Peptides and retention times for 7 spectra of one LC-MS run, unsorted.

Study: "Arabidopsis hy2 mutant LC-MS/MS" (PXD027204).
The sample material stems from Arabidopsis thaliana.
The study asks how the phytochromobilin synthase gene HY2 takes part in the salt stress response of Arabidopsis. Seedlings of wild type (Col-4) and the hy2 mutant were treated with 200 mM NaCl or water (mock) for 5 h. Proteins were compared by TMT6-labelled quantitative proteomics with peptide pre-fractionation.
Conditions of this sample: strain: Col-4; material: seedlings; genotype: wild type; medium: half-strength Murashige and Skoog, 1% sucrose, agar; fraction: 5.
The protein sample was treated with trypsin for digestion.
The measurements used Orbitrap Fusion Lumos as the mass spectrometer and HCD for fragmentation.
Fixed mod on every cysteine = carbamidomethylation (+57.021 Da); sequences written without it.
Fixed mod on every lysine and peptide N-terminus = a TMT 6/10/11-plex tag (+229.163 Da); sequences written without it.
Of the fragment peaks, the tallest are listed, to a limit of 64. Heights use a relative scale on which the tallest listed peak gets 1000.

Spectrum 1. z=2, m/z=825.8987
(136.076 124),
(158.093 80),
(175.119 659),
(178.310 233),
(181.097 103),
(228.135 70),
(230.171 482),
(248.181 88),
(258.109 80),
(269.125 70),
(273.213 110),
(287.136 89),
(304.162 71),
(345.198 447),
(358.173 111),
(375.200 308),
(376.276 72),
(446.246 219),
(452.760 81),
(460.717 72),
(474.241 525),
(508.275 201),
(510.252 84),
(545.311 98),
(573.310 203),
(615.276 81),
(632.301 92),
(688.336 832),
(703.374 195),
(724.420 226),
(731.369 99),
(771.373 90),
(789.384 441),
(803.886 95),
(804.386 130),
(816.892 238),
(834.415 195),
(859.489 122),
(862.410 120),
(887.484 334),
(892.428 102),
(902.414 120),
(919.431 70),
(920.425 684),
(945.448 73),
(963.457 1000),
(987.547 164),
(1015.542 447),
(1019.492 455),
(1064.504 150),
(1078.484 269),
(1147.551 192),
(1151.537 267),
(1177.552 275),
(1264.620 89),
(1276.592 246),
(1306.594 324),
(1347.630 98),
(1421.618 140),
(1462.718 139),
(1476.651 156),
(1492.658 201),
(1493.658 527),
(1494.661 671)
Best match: DEVDTMVQEAER (very high, 99%)
Matched peaks:
- 175.119: y1
- 304.162: y2
- 375.200: y3
- 632.301: y5
- 731.369: y6
- 862.410: y7
- 963.457: y8
- 1078.484: y9
- 1177.552: y10
- 1306.594: y11
- 345.198: b1
- 474.241: b2
- 573.310: b3
- 688.336: b4
- 789.384: b5
- 920.425: b6
- 1019.492: b7
- 1147.551: b8
- 1276.592: b9
- 1347.630: b10
- 158.093: y1-NH3
- 287.136: y2-NH3
- 358.173: y3-NH3
- 615.276: y5-NH3
- 945.448: y8-H2O
- 771.373: b5-H2O
- 902.414: b6-H2O
- 446.246: a2
- 545.311: a3
- 892.428: a6
- 816.892: precursor-H2O^2
- 228.135: internal-VQ
- 258.109: internal-QE
- 230.171: tag ion
RT (min): 66.5

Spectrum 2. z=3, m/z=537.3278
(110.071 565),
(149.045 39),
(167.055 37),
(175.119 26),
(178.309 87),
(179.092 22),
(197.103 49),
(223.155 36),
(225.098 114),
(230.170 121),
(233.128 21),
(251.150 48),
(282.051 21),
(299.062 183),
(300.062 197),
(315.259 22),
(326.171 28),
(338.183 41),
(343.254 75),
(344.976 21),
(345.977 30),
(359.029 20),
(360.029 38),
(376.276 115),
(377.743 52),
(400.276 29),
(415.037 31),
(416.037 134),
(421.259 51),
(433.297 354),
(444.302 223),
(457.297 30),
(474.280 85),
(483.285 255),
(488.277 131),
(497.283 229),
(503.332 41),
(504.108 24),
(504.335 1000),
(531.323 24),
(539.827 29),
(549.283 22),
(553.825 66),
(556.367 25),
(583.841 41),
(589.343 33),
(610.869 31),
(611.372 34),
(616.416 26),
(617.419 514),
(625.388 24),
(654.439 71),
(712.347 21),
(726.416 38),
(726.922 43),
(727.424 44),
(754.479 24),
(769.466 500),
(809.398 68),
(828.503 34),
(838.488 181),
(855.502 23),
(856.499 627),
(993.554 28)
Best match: LTPLDSHLAGK (very high, 99%)
Matched peaks:
- 376.276: y1
- 433.297: y2
- 504.335: y3
- 617.419: y4
- 754.479: y5
- 377.743: y5^2
- 421.259: y6^2
- 583.841: y9^2
- 343.254: b1
- 444.302: b2
- 654.439: b4
- 769.466: b5
- 856.499: b6
- 993.554: b7
- 497.283: b7^2
- 553.825: b8^2
- 589.343: b9^2
- 838.488: b6-H2O
- 488.277: b7-H2O^2
- 315.259: a1
- 828.503: a6
- 531.323: precursor-H2O^3
- 197.103: internal-SH-CO
- 223.155: internal-HL-CO
- 225.098: internal-SH
- 251.150: internal-HL
- 326.171: internal-PLD
- 338.183: internal-SHL
- 110.071: imm. H
- 230.170: tag ion
RT (min): 59.3

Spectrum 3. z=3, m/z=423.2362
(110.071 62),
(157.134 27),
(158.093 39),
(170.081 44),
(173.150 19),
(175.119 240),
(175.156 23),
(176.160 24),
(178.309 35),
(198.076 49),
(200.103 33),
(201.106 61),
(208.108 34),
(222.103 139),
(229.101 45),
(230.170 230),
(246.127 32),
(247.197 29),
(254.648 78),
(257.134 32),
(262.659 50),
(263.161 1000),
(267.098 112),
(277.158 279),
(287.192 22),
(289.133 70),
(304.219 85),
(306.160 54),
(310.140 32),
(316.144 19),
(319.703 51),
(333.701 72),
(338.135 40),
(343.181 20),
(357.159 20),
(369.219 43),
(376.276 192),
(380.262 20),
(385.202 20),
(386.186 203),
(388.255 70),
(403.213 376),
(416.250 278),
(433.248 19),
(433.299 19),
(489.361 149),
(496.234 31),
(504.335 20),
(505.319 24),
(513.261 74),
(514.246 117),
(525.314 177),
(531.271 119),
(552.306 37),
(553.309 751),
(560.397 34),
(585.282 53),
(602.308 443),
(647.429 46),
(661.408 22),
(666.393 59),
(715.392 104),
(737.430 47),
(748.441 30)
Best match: WHLAQPMR (very high, 99%)
Matched peaks:
- 175.119: y1
- 306.160: y2
- 403.213: y3
- 531.271: y4
- 602.308: y5
- 715.392: y6
- 416.250: b1
- 553.309: b2
- 277.158: b2^2
- 666.393: b3
- 333.701: b3^2
- 737.430: b4
- 369.219: b4^2
- 433.248: b5^2
- 158.093: y1-NH3
- 289.133: y2-NH3
- 385.202: y3-H2O
- 386.186: y3-NH3
- 513.261: y4-H2O
- 514.246: y4-NH3
- 585.282: y5-NH3
- 388.255: a1
- 525.314: a2
- 200.103: internal-AQ
- 201.106: internal-PM-CO
- 229.101: internal-PM
- 357.159: internal-QPM
- 110.071: imm. H
- 230.170: tag ion
RT (min): 48.4

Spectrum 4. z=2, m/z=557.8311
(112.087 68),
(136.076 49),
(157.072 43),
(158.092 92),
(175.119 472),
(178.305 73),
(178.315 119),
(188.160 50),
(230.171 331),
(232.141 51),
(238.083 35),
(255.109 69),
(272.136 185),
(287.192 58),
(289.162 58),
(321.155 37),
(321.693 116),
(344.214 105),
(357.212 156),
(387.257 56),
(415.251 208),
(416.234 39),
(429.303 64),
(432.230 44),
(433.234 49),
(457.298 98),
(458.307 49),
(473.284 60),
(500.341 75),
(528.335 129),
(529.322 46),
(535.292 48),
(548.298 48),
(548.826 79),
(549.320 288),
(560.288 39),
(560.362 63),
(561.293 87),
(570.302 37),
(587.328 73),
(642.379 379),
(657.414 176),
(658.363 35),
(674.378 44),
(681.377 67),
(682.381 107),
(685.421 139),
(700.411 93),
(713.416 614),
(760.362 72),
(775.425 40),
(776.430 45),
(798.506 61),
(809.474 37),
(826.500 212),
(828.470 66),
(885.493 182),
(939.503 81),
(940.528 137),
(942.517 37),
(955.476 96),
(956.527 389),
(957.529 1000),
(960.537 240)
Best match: GQLNAINR (very high, 99%)
Matched peaks:
- 175.119: y1
- 289.162: y2
- 473.284: y4
- 587.328: y5
- 700.411: y6
- 828.470: y7
- 287.192: b1
- 415.251: b2
- 528.335: b3
- 642.379: b4
- 713.416: b5
- 826.500: b6
- 158.092: y1-NH3
- 272.136: y2-NH3
- 570.302: y5-NH3
- 809.474: b6-NH3
- 387.257: a2
- 500.341: a3
- 685.421: a5
- 798.506: a6
- 548.826: precursor-H2O^2
- 549.320: precursor-NH3^2
- 112.087: imm. R-NH3
- 230.171: tag ion
RT (min): 25.8

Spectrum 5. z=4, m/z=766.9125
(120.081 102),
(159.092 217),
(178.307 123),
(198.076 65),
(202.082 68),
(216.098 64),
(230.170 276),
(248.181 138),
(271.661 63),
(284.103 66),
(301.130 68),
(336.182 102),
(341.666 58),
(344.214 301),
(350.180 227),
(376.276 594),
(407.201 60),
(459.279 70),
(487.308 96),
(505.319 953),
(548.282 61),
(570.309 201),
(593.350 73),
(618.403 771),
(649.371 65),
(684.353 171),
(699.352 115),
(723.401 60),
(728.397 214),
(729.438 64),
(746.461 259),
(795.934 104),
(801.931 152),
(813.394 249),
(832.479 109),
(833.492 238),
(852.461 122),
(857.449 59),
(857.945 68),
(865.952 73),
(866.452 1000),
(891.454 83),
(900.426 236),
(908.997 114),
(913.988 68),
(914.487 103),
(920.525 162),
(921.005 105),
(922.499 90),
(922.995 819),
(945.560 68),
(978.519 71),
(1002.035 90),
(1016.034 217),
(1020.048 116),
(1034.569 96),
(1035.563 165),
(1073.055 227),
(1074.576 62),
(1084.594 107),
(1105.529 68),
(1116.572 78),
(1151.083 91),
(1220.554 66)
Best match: NPENESPTKFEIWNSSQLEK (very high, 99%)
Matched peaks:
- 376.276: y1
- 505.319: y2
- 618.403: y3
- 746.461: y4
- 833.492: y5
- 920.525: y6
- 1034.569: y7
- 344.214: b1
- 570.309: b3
- 684.353: b4
- 813.394: b5
- 900.426: b6
- 728.397: b9^2
- 801.931: b10^2
- 866.452: b11^2
- 922.995: b12^2
- 1016.034: b13^2
- 1073.055: b14^2
- 1116.572: b15^2
- 487.308: y2-H2O
- 729.438: y4-NH3
- 857.449: b11-H2O^2
- 857.945: b11-NH3^2
- 913.988: b12-H2O^2
- 914.487: b12-NH3^2
- 1151.083: b16-H2O^2
- 202.082: internal-NS
- 216.098: internal-SQ
- 301.130: internal-WN
- 832.479: internal-PTKFE
- 945.560: internal-PTKFEI
- 120.081: imm. F
- 159.092: imm. W
- 230.170: tag ion
RT (min): 86.0

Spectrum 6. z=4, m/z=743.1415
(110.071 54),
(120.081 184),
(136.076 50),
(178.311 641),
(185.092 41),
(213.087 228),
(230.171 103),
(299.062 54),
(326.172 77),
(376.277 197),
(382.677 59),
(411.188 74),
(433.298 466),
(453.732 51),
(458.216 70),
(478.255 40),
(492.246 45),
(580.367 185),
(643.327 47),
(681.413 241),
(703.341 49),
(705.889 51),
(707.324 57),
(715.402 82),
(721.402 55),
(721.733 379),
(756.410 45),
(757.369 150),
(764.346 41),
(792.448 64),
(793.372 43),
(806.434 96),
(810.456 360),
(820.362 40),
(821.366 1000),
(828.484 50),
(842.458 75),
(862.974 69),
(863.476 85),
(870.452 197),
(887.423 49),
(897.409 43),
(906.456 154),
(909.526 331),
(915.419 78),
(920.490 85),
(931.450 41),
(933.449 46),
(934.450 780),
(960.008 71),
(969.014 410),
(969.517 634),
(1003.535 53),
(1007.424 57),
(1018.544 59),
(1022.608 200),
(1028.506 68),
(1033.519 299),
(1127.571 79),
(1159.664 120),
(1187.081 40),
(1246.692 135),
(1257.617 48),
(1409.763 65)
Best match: TM(ox)NDGGIVPDLTTYSHLVETFGK (very high, 99%)
Matched peaks:
- 376.277: y1
- 433.298: y2
- 580.367: y3
- 681.413: y4
- 810.456: y5
- 909.526: y6
- 1022.608: y7
- 1159.664: y8
- 1246.692: y9
- 1409.763: y10
- 806.434: y12^2
- 862.974: y13^2
- 920.490: y14^2
- 969.014: y15^2
- 1018.544: y16^2
- 478.255: b2
- 707.324: b4
- 764.346: b5
- 821.366: b6
- 934.450: b7
- 1033.519: b8
- 792.448: y5-H2O
- 960.008: y15-H2O^2
- 643.327: b4-CH4SO
- 757.369: b6-CH4SO
- 870.452: b7-CH4SO
- 969.517: b8-CH4SO
- 1187.081: b20-NH3^2
- 793.372: a6
- 906.456: a7
- 185.092: internal-PD-CO
- 213.087: internal-PD
- 326.172: internal-PDL
- 110.071: imm. H
- 120.081: imm. F
- 136.076: imm. Y
- 230.171: tag ion
- 863.476: y13^2+i
RT (min): 103.3

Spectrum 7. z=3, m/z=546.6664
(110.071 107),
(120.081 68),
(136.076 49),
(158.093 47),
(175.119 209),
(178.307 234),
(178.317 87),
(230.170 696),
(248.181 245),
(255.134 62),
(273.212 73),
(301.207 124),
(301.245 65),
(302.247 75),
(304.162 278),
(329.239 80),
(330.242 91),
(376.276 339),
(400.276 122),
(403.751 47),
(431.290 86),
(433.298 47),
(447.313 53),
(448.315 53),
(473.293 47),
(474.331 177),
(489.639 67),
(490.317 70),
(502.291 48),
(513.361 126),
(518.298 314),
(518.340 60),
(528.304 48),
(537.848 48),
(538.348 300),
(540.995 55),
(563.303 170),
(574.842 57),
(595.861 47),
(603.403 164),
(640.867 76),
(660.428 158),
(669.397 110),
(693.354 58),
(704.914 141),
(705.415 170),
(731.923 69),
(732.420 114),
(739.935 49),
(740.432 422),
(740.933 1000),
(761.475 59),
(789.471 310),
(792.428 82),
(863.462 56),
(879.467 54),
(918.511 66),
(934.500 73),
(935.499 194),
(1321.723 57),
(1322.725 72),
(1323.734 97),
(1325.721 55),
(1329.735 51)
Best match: AFDKDLNK (very high, 99%)
Matched peaks:
- 376.276: y1
- 490.317: y2
- 603.403: y3
- 538.348: y5^2
- 595.861: y6^2
- 669.397: y7^2
- 301.207: b1
- 563.303: b3
- 518.298: b5^2
- 574.842: b6^2
- 473.293: y2-NH3
- 273.212: a1
- 540.995: precursor-NH3^3
- 120.081: imm. F
- 230.170: tag ion
RT (min): 50.3